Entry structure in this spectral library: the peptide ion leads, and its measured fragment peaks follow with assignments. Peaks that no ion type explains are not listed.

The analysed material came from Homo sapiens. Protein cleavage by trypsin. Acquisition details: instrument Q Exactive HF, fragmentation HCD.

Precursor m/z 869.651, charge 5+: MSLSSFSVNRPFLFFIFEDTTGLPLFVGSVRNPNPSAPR
120.081 24 (imm F)
173.128 2 (internal-SL-CO)
183.149 7 (internal-LP-CO)
185.092 2 (internal-PS)
191.084 5 (a2+)
201.069 3 (b2-H2O+)
201.123 3 (internal-SL)
211.144 7 (internal-LP)
219.080 6 (b2+)
233.165 4 (internal-FL-CO)
249.124 3 (internal-FE-CO)
255.145 2 (y2-NH3+)
261.159 5 (internal-FL)
272.171 2 (y2+)
277.118 7 (internal-FE)
314.152 8 (b3-H2O+)
332.163 2 (b3+)
358.212 7 (internal-PFL)
392.145 6 (internal-FED)
419.195 3 (b4+)
527.294 5 (y5+)
569.980 7 (y16+++)
597.818 3 (y11++)
626.330 18 (y12++)
675.865 11 (y13++)
733.877 3 (b13++)
738.390 3 (y7+)
749.398 20 (y14++)
798.403 2 (b14-H2O++)
805.939 7 (y15++)
807.411 6 (b14++)
845.959 3 (y16-NH3++)
846.456 3 (y16-NH3++ iso1)
854.467 100 (y16++)
871.943 2 (b15-H2O++)
880.943 6 (b15++)
911.007 8 (y17++)
939.521 36 (y18++)
990.045 13 (y19++)
1040.574 8 (y20++)
1098.088 8 (y21++)
1109.553 5 (b10+)
1162.607 4 (y22++)
1227.628 3 (y23-NH3++)
1234.624 3 (y12-NH3+)
1283.664 2 (y24-H2O++)
1353.675 2 (b12+)
1466.731 3 (b13+)
1613.809 3 (b14+)
1760.880 2 (b15+)
Confidence in the match: near certain